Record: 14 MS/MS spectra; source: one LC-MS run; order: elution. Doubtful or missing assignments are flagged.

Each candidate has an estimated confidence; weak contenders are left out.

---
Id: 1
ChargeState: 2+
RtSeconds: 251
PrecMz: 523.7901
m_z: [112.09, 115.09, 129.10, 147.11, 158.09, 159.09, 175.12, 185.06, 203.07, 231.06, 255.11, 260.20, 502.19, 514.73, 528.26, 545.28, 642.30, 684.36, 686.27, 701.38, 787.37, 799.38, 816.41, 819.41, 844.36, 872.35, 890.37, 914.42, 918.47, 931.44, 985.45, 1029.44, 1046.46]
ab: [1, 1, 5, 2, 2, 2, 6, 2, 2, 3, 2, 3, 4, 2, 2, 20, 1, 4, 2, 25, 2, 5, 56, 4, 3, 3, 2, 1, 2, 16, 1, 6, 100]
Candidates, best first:
1) KVLEKC(cam)NR (prob. 60%)
2) KVDETVLDK (prob. 5%)
Observed mass: 1045.566 Da
Identified fragments (first sequence):
y1: 175.12
y6: 819.41
y7: 918.47
y1-NH3: 158.09
immonium R-NH3: 112.09

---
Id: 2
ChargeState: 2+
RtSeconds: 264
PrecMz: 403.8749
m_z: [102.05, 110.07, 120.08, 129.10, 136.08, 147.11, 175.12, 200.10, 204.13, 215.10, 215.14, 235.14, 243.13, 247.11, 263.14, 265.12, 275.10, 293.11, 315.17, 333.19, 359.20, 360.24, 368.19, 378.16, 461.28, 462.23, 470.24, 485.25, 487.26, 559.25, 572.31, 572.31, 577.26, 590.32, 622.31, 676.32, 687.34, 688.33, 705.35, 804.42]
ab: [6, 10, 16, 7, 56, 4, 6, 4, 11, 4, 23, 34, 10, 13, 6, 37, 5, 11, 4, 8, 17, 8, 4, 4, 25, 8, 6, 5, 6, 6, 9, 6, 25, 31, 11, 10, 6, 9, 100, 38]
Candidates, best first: not identified
Observed mass: 805.735 Da

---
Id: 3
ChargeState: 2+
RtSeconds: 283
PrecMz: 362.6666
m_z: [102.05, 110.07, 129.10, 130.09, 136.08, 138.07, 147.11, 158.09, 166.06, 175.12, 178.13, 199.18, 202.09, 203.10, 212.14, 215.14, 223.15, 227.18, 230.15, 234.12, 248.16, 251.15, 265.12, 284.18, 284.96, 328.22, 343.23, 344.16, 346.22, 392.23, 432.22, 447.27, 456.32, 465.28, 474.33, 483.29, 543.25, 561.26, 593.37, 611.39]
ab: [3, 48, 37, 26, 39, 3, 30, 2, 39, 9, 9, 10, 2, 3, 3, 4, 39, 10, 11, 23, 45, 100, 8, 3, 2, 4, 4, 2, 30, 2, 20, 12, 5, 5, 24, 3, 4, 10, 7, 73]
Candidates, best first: not identified
Observed mass: 723.319 Da

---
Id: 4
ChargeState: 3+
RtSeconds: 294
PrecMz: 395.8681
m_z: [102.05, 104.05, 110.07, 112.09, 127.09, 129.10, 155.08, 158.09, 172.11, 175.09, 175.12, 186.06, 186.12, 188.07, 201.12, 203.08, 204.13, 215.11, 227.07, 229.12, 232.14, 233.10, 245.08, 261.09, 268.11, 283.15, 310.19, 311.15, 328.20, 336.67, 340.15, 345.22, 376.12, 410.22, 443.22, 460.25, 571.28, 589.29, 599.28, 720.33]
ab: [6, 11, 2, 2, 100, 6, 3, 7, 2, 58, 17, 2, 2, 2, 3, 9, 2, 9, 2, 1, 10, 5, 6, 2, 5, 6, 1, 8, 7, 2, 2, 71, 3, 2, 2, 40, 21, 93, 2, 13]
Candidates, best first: unknown
Observed mass: 1184.582 Da

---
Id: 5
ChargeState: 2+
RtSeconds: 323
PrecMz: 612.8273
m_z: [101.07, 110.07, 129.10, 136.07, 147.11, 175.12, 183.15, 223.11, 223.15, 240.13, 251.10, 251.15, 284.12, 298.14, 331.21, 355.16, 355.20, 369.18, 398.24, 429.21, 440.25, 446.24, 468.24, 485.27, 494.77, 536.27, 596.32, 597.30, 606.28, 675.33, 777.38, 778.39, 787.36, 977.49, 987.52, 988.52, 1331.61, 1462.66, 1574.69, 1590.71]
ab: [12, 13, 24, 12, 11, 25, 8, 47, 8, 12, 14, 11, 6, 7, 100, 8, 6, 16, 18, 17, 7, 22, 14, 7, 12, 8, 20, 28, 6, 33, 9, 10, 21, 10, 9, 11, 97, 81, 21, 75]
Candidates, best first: unknown
Observed mass: 1223.640 Da

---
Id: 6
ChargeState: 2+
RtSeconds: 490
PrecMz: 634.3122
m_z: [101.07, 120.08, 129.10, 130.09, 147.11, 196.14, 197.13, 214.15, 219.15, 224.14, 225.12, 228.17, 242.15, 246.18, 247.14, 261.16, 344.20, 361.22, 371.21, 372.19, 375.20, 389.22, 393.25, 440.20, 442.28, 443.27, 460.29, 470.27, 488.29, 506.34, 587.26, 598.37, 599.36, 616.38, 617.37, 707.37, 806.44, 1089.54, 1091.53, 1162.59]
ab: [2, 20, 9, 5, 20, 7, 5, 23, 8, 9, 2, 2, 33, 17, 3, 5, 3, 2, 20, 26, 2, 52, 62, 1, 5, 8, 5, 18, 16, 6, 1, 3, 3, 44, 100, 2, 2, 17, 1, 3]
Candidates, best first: unassigned
Observed mass: 1266.610 Da

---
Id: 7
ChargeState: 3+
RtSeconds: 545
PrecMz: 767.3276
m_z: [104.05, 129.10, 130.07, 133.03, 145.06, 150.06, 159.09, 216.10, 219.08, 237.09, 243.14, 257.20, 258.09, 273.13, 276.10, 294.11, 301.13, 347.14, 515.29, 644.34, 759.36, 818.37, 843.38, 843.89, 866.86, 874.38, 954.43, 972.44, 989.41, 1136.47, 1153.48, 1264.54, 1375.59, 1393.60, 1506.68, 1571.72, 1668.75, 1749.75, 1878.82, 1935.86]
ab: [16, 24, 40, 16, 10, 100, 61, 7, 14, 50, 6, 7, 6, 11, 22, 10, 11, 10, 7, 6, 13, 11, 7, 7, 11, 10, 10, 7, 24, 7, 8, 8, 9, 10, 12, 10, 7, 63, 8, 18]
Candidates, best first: no reliable match
Observed mass: 2298.961 Da

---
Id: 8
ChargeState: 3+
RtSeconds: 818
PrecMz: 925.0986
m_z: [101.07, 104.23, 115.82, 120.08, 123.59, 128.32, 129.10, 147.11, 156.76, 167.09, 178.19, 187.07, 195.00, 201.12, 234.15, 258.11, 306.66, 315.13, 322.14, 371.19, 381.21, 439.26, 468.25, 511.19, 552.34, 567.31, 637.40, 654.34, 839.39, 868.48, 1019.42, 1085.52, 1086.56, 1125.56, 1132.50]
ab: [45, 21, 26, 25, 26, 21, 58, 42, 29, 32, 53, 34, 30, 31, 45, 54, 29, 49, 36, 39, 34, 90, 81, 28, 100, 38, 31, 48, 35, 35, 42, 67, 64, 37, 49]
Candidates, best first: unassigned
Observed mass: 2772.274 Da

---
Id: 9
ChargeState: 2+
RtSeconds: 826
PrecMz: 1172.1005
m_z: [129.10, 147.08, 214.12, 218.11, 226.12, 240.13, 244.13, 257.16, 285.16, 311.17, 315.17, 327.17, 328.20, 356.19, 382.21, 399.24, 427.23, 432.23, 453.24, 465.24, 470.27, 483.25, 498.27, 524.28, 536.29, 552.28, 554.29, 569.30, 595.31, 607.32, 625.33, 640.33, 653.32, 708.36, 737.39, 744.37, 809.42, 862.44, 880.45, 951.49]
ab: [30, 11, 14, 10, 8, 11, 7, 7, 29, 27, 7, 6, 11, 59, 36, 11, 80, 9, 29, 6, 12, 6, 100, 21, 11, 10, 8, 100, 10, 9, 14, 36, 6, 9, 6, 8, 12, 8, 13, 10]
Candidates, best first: no confident match
Observed mass: 2342.186 Da

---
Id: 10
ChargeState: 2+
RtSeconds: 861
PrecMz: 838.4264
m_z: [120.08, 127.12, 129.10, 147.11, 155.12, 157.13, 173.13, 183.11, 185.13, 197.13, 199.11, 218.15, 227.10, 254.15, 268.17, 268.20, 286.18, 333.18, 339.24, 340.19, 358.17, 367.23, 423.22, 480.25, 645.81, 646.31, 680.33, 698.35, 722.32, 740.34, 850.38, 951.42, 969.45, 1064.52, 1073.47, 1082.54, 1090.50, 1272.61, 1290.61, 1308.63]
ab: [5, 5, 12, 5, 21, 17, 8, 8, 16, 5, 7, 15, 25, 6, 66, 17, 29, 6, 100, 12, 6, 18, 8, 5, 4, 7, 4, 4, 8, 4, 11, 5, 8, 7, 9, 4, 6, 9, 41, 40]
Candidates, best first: unassigned
Observed mass: 1674.838 Da

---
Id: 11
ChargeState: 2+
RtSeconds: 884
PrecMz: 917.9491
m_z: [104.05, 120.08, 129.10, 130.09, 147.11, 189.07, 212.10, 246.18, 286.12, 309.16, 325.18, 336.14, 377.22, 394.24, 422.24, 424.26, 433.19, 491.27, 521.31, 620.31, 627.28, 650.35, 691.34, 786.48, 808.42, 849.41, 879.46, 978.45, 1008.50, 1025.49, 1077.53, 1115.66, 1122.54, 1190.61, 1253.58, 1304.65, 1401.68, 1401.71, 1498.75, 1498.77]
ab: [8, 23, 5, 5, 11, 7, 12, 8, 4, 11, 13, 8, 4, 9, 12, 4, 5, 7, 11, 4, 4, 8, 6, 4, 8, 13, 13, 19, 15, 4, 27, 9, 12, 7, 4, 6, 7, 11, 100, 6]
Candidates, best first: no reliable match
Observed mass: 1833.884 Da

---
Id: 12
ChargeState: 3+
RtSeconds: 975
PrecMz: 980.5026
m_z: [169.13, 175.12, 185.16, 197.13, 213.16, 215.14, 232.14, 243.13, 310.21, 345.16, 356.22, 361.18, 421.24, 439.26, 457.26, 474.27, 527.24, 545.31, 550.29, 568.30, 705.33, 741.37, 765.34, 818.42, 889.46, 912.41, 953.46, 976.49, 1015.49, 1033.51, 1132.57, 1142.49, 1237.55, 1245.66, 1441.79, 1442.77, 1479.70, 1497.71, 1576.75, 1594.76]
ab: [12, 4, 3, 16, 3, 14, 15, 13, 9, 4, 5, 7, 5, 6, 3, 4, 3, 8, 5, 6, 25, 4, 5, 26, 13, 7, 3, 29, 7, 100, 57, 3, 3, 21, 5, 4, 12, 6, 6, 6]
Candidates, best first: unidentified
Observed mass: 2938.486 Da

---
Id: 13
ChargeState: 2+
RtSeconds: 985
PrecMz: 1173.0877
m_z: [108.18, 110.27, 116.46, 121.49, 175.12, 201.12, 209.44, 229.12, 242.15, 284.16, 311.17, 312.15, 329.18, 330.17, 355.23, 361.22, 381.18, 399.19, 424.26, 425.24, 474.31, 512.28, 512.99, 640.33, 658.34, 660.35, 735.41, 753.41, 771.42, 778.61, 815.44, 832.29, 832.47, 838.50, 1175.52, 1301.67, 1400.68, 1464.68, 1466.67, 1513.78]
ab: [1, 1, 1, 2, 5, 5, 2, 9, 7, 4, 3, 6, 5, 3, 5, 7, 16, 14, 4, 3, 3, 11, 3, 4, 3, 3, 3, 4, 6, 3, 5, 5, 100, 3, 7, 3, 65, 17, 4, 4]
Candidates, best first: no confident match
Observed mass: 2344.161 Da

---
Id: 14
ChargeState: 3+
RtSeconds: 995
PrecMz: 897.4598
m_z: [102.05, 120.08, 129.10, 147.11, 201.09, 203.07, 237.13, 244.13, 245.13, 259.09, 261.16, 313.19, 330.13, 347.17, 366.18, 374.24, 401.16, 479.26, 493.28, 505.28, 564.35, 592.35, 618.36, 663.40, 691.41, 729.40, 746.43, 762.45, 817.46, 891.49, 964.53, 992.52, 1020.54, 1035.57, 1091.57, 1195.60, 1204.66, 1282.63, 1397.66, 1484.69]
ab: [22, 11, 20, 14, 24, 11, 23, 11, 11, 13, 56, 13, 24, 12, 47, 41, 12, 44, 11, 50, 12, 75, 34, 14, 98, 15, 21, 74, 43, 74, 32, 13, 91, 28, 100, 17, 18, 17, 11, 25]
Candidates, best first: no reliable match
Observed mass: 2689.358 Da

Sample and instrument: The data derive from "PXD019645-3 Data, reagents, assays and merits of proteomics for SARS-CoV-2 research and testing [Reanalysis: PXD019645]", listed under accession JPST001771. Sample conditions: material: cells. Digestion: trypsin. Instrument for these spectra: Orbitrap Fusion Lumos.